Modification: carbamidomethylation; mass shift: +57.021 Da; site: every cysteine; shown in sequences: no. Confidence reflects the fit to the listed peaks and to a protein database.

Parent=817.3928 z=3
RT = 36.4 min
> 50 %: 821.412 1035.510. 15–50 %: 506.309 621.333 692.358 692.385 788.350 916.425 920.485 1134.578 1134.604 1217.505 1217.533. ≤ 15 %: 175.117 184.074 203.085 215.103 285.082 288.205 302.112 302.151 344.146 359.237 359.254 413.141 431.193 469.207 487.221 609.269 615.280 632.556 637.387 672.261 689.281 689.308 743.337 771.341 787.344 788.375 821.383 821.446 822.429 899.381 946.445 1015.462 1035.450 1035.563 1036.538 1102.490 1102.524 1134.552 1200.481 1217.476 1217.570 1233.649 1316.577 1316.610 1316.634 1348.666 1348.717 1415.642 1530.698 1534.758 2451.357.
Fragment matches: 175.117 = y1, 288.205 = y2, 359.237 = y3, 506.309 = y4, 621.333 = y5, 692.385 = y6, 821.412 = y7, 920.485 = y8, 1035.510 = y9, 1134.578 = y10, 1233.649 = y11, 1348.666 = y12, 1534.758 = y13, 203.085 = b2, 302.151 = b3, 431.193 = b4, 689.281 = b7, 788.350 = b8, 916.425 = b9, 1102.490 = b10, 1217.533 = b11, 1316.610 = b12, 1415.642 = b13, 1530.698 = b14, 672.261 = b7-NH3, 771.341 = b8-NH3, 899.381 = b9-NH3, 1200.481 = b11-NH3, 215.103 = DV internal, 302.112 = WD internal, 344.146 = DVE internal
Matches: {"AMVESGNVQWDVVDVEADFALR": "confident"}
Mods: none | Backbone bonds with an ion: 18 of 21 | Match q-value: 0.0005 | Observed mass: 2449.157 Da | Residues whose order the peaks leave open: A1-M2, S5-N7

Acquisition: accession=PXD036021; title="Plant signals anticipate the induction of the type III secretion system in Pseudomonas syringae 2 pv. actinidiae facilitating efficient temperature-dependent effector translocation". This sample is of Pseudomonas syringae origin. Sample conditions: material: culture supernatant (secretome); medium: hrp-inducing minimal medium (HIM). Digest: trypsin. Run on TripleTOF 5600.